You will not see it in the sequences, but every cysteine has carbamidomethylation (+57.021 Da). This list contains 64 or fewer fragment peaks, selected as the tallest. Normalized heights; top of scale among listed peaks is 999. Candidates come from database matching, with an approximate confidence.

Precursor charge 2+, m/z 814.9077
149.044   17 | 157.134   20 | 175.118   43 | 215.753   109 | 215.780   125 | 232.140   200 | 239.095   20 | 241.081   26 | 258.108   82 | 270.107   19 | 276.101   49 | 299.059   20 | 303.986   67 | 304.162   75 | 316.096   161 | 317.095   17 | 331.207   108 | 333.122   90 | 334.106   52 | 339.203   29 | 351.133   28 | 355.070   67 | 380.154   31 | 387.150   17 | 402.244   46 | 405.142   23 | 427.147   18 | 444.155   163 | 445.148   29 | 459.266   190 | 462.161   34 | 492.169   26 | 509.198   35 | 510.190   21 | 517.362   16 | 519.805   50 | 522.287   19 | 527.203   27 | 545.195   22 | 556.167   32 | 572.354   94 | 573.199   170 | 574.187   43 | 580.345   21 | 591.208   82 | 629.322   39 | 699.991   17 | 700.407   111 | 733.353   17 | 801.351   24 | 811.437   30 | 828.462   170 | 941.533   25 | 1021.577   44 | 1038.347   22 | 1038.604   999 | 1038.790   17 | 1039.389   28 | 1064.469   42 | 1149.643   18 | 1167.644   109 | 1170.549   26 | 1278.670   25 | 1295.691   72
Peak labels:
y1 +R 175.118
y2 +G 232.140
y3 +V 331.207
y4 +A 402.244
y5 +G 459.266
y6 +L 572.354
y7 +Q 700.407
y8 +Q 828.462
y10 +PI 1038.604
y10 2+ 519.805
y11 +E 1167.644
y12 +Q 1295.691
b3 +EGM[+15.9949] 334.106
b4 +Q 462.161
b5 +E 591.208
b7 +PI 801.351
b10 +QQL 1170.549
y8-NH3 811.437
y10-NH3 1021.577
y11-H2O 1149.643
y12-NH3 1278.670
b3-CH4SO 270.107
b3-H2O 316.096
b4-H2O 444.155
b5-H2O 573.199
b5-NH3 574.187
int(QE) 258.108
int(M[+15.9949]Q) 276.101
int(GM[+15.9949]Q) 333.122
int(PIQ) 339.203
int(M[+15.9949]QE) 405.142
int(PIQQL) 580.345
Best hit: EGM[+15.9949]QEPIQQLGAVGR
P(correct): 99%
PTMs: oxidation on M3
Molecular formula: C67H113N21O24S
Monoisotopic mass: 1627.7988 Da
Mass error: +1.3 ppm
Intensity explained: 76%
Bonds covered: 11 of 14
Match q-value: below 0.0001
Protein match: Immunoglobulin superfamily member 1 (IGSF1, A0AAA9SNC4)
Position in protein: 759-773
Organism: Bos taurus
Neutral mass: 1627.801 Da
Order not shown by the fragments: E1-M3, P6-I7

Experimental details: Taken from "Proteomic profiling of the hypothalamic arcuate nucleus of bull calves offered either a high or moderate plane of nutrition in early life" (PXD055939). Sample: Bos taurus. Sample conditions: material: hypothalamic arcuate nucleus. Cleavage enzyme: trypsin. Fragmentation by HCD; spectra measured on Q Exactive HF.